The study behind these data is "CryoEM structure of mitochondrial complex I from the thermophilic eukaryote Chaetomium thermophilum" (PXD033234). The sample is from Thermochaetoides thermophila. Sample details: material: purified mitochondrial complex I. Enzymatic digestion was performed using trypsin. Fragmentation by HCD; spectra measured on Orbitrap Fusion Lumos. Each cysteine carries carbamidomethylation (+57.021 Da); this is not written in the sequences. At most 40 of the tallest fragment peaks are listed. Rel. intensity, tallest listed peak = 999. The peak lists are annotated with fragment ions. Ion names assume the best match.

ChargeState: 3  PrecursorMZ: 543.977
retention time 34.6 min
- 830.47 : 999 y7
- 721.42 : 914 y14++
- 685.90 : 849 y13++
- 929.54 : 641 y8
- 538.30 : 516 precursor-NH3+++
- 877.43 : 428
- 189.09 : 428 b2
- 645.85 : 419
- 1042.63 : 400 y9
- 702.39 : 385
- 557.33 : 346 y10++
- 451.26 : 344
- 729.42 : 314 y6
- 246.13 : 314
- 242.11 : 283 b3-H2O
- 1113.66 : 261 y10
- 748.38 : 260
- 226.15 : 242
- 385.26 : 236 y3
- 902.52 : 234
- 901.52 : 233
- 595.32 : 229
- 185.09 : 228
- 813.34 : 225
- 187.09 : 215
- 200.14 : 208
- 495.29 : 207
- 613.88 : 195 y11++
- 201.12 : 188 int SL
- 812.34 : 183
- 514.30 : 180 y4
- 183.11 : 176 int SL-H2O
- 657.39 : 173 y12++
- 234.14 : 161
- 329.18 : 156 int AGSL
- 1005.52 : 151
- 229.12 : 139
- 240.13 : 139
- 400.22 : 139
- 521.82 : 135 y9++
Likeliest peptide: STAGSLALVTSKEPLR
Match confidence: 0.99
PTMs: none | Chemical formula: C70H124N20O24 | Backbone bonds with an ion: 11 of 15 | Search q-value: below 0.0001 | From protein: General negative regulator of transcription subunit 1 (CTHT_0042750, G0SAL9) | Location: 1257-1272 | Observed mass: 1628.909 Da | Order taken from the database: S1-T2, S11-K12, P14-R16